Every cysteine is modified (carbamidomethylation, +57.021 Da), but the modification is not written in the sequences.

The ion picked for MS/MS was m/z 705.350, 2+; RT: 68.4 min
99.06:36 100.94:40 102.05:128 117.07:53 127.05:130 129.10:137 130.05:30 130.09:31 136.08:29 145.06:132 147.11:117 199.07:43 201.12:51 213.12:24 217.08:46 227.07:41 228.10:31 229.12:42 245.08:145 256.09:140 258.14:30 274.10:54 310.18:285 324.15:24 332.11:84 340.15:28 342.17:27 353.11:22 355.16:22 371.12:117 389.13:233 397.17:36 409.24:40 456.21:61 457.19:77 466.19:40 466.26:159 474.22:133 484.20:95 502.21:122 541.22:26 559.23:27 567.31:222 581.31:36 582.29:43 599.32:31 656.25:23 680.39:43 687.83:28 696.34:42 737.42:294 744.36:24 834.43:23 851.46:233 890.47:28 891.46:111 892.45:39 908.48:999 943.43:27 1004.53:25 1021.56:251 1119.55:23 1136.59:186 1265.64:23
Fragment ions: 147.11 (y1 +K), 310.18 (y2 +Y), 409.24 (y3 +V), 466.26 (y4 +G), 567.31 (y5 +T), 680.39 (y6 +L), 737.42 (y7 +G), 851.46 (y8 +N), 908.48 (y9 +G), 1021.56 (y10 +L), 1136.59 (y11 +D), 1265.64 (y12 +E), 145.06 (b2 +GS), 274.10 (b3 +E), 389.13 (b4 +D), 502.21 (b5 +L), 559.23 (b6 +G), 129.10 (y1-H2O), 130.09 (y1-NH3), 834.43 (y8-NH3), 890.47 (y9-H2O), 891.46 (y9-NH3), 1004.53 (y10-NH3), 127.05 (b2-H2O), 256.09 (b3-H2O), 371.12 (b4-H2O), 484.20 (b5-H2O), 541.22 (b6-H2O), 656.25 (b7-NH3), 117.07 (a2), 474.22 (a5), 696.34 (precursor-H2O++), 199.07 (internal SE-H2O), 201.12 (internal DL-CO), 217.08 (internal SE), 227.07 (internal ED-H2O), 229.12 (internal DL), 245.08 (internal ED), 258.14 (internal TGV), 332.11 (internal SED), 102.05 (immonium E), 136.08 (immonium Y)
Proposed peptides:
1. GSEDLGNGLTGVYK (0.99)
Calculated mass: 1408.6834 Da
Matched intensity: 87%
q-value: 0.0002
Source protein: Porin (JAZ07_23550, A0A9E4T8X6)
Location: 22-35
Order not fixed by the main ion series: G1-S2

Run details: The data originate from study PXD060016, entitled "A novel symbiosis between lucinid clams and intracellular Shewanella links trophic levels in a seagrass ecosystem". Recorded for this sample: organism: Loripes orbiculatus with symbionts (Candidatus Thiodiazotropha taylori, Shewanella sp.); material: gill tissue; setting: intertidal seagrass sediment. The proteins were cleaved with trypsin. Instrument: Q Exactive HF (fragmentation by HCD).